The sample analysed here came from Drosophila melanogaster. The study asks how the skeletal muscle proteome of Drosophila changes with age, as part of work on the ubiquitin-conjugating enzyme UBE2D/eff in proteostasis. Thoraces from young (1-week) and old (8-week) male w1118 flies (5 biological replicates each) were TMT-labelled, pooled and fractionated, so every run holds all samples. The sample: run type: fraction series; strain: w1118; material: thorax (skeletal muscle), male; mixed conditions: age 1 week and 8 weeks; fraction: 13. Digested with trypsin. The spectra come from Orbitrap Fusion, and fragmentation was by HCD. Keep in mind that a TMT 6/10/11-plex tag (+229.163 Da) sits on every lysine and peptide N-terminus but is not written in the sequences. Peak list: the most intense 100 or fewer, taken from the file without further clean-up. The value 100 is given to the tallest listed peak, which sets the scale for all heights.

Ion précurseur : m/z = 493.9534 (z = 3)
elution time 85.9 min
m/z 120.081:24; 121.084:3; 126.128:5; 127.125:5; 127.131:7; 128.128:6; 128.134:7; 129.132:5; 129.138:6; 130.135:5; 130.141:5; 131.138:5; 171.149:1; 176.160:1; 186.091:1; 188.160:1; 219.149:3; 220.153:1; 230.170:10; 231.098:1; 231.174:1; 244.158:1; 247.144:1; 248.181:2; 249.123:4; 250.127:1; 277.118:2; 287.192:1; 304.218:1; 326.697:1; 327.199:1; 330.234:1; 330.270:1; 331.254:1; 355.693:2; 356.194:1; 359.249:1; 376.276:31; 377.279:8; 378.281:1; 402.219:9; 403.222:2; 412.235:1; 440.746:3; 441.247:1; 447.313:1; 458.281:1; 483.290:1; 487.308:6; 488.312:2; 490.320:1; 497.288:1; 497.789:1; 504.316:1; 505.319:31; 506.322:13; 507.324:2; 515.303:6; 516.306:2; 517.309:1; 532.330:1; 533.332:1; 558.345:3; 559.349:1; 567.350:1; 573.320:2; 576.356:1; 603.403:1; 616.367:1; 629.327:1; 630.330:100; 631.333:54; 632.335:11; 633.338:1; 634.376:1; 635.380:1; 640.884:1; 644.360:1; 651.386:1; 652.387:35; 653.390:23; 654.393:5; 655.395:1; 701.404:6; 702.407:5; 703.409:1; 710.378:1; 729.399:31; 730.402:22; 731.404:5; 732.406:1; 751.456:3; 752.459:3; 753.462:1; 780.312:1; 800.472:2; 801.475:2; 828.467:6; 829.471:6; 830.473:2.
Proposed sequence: GDLDVVFEK, firm, 99%
Mods: only the fixed ones
Share of listed intensity explained: 95%
Bond coverage: 8 of 8
Neutral mass: 1478.838 Da
Interpreted peaks: 630.33 = b4, 631.33 = b4 13C, 652.39 = y3, 505.32 = y2, 376.28 = y1, 729.40 = b5, 120.08 = Imm-F, 653.39 = y3 13C, 730.40 = b5 13C, 506.32 = y2 13C, 632.34 = b4 13C2, 230.17 = intact tag, 402.22 = b2, 377.28 = y1 13C, 127.13 = tag reporter, 128.13 = tag reporter, 515.30 = b3, 701.40 = a5, 487.31 = a3, 828.47 = b6, 128.13 = tag reporter, 829.47 = b6 13C, 129.14 = tag reporter, 130.14 = tag reporter, 129.13 = tag reporter, 731.40 = b5 13C2, 130.14 = tag reporter, 126.13 = tag reporter, 702.41 = a5 13C, 127.13 = tag reporter, 654.39 = y3 13C2, 131.14 = tag reporter, 249.12 = internal-FE-CO, 751.46 = y4, 121.08 = Imm-F 13C, 752.46 = y4 13C, 219.15 = internal-VF-CO, 516.31 = b3 13C, 403.22 = b2 13C, 488.31 = a3 13C, 800.47 = a6, 801.48 = a6 13C, 507.32 = y2 13C2, 277.12 = internal-FE, 830.47 = b6 13C2, 231.17 = intact tag 13C, 244.16 = y2-H2O++, 497.29 = b3-H2O, 250.13 = internal-FE-CO 13C, 703.41 = a5 13C2, 287.19 = b1, 634.38 = y3-H2O, 633.34 = b4 13C3, 326.70 = y3++, 378.28 = y1 13C2, 359.25 = y1-NH3, 247.14 = internal-VF, 635.38 = y3-H2O 13C, 753.46 = y4 13C2, 220.15 = internal-VF-CO 13C, 732.41 = b5 13C3, 327.20 = y3++ 13C, 517.31 = b3 13C2, 655.40 = y3 13C3